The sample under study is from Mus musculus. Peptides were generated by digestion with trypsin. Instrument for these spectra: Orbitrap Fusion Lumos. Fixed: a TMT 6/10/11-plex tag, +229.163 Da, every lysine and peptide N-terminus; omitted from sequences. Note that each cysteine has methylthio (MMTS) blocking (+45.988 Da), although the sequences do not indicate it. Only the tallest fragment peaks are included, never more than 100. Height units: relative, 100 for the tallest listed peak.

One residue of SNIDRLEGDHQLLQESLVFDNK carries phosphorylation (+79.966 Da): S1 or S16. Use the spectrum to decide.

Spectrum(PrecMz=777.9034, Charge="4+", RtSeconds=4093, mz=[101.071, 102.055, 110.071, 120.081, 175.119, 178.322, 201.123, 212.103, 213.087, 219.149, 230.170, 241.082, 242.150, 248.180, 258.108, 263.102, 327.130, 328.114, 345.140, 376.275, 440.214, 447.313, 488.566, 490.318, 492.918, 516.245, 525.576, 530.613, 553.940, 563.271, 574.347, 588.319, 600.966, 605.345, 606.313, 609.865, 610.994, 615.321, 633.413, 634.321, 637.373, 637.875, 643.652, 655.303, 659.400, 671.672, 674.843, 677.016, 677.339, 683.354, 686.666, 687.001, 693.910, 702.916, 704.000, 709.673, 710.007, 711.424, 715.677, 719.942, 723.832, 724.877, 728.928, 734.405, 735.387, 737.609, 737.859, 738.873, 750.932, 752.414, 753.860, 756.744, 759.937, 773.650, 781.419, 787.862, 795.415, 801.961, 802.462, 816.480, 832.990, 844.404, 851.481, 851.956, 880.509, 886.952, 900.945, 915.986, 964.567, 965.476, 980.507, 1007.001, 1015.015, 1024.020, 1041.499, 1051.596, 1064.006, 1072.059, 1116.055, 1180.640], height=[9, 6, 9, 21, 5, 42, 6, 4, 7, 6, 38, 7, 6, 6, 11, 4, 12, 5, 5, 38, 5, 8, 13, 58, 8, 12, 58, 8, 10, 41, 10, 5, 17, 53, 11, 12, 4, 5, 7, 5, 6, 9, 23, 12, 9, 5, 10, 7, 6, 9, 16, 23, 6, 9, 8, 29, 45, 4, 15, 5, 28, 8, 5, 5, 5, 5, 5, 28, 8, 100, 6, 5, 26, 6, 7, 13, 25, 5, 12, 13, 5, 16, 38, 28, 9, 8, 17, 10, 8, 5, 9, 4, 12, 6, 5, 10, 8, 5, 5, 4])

b11(3+) at 525.576, b12(3+) at 563.271 and b10(2+) at 723.832 can be matched with the modification on S1, but not with it on S16. The site is S1: S[+79.9663]NIDRLEGDHQLLQESLVFDNK.

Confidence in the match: 0.99
Peaks accounted for: 376.275 y1 | 490.318 y2 | 605.345 y3 | 752.414 y4 | 851.481 y5 | 964.567 y6 | 1051.596 y7 | 1180.640 y8 | 655.303 b9(2+) | 723.832 b10(2+) | 787.862 b11(2+) | 525.576 b11(3+) | 844.404 b12(2+) | 563.271 b12(3+) | 900.945 b13(2+) | 600.966 b13(3+) | 643.652 b14(3+) | 686.666 b15(3+) | 715.677 b16(3+) | 588.319 y3-17 | 734.405 y4-18 | 735.387 y4-17 | 606.313 b9-98(2+) | 674.843 b10-98(2+) | 738.873 b11-98(2+) | 795.415 b12-98(2+) | 851.956 b13-98(2+) | 915.986 b14-98(2+) | 980.507 b15-98(2+) | 1024.020 b16-98(2+) | 1064.006 b16-18(2+) | 773.650 precursor-17(4+) | 201.123 int SL | 242.150 int QL | 258.108 int QE | 263.102 int FD | 327.130 int QES-18 | 345.140 int QES | 101.071 Imm-Q | 102.055 Imm-E | 110.071 Imm-H | 120.081 Imm-F | 230.170 cleaved tag | 687.001 b15(3+)+i